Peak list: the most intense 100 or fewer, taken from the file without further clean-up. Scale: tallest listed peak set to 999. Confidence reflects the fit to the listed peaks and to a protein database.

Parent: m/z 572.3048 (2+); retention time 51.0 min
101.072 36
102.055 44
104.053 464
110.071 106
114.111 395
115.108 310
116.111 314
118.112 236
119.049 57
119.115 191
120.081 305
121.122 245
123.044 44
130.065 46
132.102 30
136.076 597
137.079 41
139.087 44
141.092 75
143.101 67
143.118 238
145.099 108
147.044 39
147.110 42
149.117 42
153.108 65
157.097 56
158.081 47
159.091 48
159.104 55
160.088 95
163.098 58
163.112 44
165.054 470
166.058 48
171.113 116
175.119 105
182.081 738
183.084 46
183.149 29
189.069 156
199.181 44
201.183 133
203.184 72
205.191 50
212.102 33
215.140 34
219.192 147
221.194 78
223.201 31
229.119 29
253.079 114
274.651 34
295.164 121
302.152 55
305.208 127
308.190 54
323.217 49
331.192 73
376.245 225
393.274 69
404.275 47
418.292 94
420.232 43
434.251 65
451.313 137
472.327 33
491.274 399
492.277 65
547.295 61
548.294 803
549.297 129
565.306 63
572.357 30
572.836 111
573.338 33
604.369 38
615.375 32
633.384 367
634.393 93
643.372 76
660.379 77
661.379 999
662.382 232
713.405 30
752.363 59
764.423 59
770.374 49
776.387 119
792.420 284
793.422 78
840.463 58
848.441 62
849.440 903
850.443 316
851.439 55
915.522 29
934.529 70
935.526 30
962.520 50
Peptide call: [iTRAQ8plex]-ADGIMGLY
Confidence: 99%
Modifications: an iTRAQ 8-plex tag on the N-terminus
Precursor error: +0.2 ppm
Precursor neutral mass: 1142.595 Da
Cleavage: one end was not made by the enzyme
Explained peaks: {"661.379": "b4", "849.440": "b6", "548.294": "b3", "182.081": "y1", "136.076": "Y immonium", "104.053": "M immonium", "491.274": "b2", "114.111": "tag reporter", "633.384": "a4", "850.443": "b6 13C", "116.111": "tag reporter", "115.108": "tag reporter", "792.420": "b5", "121.122": "tag reporter", "143.118": "internal GI-CO", "118.112": "tag reporter", "662.382": "b4 13C", "376.245": "b1", "119.115": "tag reporter", "189.069": "internal MG", "549.297": "b3 13C", "305.208": "intact tag", "295.164": "y2", "171.113": "internal GI", "634.393": "a4 13C", "793.422": "b5 13C", "643.372": "b4-H2O", "934.529": "a7", "492.277": "b2 13C", "764.423": "a5", "851.439": "b6 13C2", "302.152": "internal GIM", "962.520": "b7", "183.084": "y1 13C", "137.079": "Y immonium 13C", "935.526": "a7 13C"}

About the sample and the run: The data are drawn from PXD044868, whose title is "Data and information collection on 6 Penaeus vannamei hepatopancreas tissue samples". This sample is of Penaeus vannamei origin. Recorded for this sample: material: hepatopancreas; treatment: white spot syndrome virus infection; time: 12 h post infection. The protein sample was treated with trypsin for digestion. The instrument was Q Exactive HF.